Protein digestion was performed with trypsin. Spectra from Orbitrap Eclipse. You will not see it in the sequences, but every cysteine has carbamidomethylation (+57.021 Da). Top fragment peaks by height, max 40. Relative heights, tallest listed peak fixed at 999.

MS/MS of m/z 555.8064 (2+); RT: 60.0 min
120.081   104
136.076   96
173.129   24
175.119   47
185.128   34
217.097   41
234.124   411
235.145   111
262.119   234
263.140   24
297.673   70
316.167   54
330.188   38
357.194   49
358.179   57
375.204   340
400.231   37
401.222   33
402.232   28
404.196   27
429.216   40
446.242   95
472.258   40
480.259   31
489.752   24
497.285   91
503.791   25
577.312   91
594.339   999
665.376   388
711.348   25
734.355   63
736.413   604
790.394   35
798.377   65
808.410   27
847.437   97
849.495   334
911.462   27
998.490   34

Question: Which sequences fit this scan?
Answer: NFLAAPPPQR
Chance of being right: 0.99
Runners-up: none in contention

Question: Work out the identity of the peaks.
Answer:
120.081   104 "Imm-F"
136.076   96 "?"
173.129   24 "?"
175.119   47 "y1"
185.128   34 "LA internal"
217.097   41 "?"
234.124   411 "a2"
235.145   111 "?"
262.119   234 "b2"
263.140   24 "?"
297.673   70 "y5++"
316.167   54 "?"
330.188   38 "?"
357.194   49 "b3-H2O"
358.179   57 "b3-NH3"
375.204   340 "b3"
400.231   37 "y3"
401.222   33 "?"
402.232   28 "?"
404.196   27 "?"
429.216   40 "b4-NH3"
446.242   95 "b4"
472.258   40 "?"
480.259   31 "y4-NH3"
489.752   24 "?"
497.285   91 "y4"
503.791   25 "?"
577.312   91 "y5-NH3"
594.339   999 "y5"
665.376   388 "y6"
711.348   25 "?"
734.355   63 "?"
736.413   604 "y7"
790.394   35 "?"
798.377   65 "?"
808.410   27 "?"
847.437   97 "?"
849.495   334 "y8"
911.462   27 "?"
998.490   34 "?"
Probably mixed in: ISISTSGGSFR [z=2] - 711.35 y7, 790.39 b9, 798.38 y8, 911.46 y9, 998.49 y10